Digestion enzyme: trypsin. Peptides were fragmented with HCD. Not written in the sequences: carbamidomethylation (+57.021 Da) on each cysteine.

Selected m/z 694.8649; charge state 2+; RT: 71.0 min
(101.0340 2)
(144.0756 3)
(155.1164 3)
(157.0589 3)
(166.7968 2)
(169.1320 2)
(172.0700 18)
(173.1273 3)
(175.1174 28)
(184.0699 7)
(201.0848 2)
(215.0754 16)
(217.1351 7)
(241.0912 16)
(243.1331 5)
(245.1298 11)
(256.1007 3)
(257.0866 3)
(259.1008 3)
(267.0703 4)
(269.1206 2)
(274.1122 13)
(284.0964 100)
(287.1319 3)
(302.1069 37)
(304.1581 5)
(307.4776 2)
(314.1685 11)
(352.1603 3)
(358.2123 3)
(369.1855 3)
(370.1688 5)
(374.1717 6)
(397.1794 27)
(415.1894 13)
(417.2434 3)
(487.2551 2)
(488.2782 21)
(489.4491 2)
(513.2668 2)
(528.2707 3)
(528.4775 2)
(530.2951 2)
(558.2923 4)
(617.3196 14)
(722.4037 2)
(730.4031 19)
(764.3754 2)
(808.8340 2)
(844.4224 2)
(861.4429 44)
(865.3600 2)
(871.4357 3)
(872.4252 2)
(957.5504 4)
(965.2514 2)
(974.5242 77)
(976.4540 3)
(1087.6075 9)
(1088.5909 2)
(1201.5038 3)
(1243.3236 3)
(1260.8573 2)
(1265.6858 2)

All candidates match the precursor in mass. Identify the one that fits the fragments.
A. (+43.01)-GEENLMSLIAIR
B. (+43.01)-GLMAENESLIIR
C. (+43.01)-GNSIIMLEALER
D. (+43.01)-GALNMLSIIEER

C. Tally of matched b and y ions: 2 for A, 2 for B, 14 for C and 4 for D.

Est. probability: 99%
Fragment assignments: 101.0340 = b(1); 175.1174 = y(1); 201.0848 = int EA; 215.0754 = b(2); 217.1351 = int IM-CO; 243.1331 = int LE; 245.1298 = int IM; 274.1122 = a(3); 284.0964 = b(3)-H2O; 287.1319 = y(2)-NH3; 302.1069 = b(3); 304.1581 = y(2); 314.1685 = int LEA; 358.2123 = int IIM; 374.1717 = int MLE; 397.1794 = b(4)-H2O; 415.1894 = b(4); 417.2434 = y(3); 487.2551 = int IMLE; 488.2782 = y(4); 528.2707 = b(5); 617.3196 = y(5); 730.4031 = y(6); 844.4224 = y(7)-NH3; 861.4429 = y(7); 974.5242 = y(8); 1087.6075 = y(9)